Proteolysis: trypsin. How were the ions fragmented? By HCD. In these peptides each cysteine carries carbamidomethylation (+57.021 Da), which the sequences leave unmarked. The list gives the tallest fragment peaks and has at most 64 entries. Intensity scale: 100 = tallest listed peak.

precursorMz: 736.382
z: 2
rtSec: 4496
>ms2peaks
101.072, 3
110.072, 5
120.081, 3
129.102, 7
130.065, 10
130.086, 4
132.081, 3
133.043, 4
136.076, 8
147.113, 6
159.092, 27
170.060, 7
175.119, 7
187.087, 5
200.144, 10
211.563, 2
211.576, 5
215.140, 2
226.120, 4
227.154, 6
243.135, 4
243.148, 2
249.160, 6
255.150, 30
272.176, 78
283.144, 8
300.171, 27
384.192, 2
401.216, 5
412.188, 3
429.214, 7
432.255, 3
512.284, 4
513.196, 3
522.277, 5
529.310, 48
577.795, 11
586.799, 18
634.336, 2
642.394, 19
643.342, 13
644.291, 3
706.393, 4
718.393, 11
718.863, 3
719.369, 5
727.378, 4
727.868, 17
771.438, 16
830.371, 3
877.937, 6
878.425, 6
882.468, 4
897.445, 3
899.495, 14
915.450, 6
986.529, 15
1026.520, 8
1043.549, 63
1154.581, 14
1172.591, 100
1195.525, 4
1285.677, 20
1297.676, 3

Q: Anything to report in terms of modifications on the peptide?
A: Yes. Present: deamidation on Q3.

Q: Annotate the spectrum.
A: y10 at 1172.591, a2 at 272.176, y9 at 1043.549, y4 at 529.310, imm W at 159.092, b2 at 300.171, y11 at 1285.677, y5 at 642.394, y10++ at 586.799, parent-NH3++ at 727.868, y6 at 771.438, y8 at 986.529, y10-H2O at 1154.581, y7 at 899.495, y11++ at 643.342, y10-H2O++ at 577.795, y9-NH3 at 1026.520, b3 at 429.214, y1-H2O at 129.102, y1 at 147.113, y9++ at 522.277, a3 at 401.216, y7-NH3 at 882.468, int(LQ[Deamidated]) at 243.135, y4-NH3 at 512.284, parent-H2O++ at 727.378, y1-NH3 at 130.086, imm Q at 101.072, b7 at 830.371, b3-NH3 at 412.188, y3 at 432.255, int(LQ[Deamidated]-CO) at 215.140, y11-H2O++ at 634.336

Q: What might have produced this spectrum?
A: WLQ[Deamidated]GSQELPREK (99%)

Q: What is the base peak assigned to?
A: The peak at m/z 1172.591 is assigned to y10, which represents the last 10 residues (QGSQELPREK), charge 1+.

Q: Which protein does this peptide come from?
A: Immunoglobulin alpha-2 heavy chain (P0DOX2), residues 366 to 377 (other genes whose proteins hold it: 2).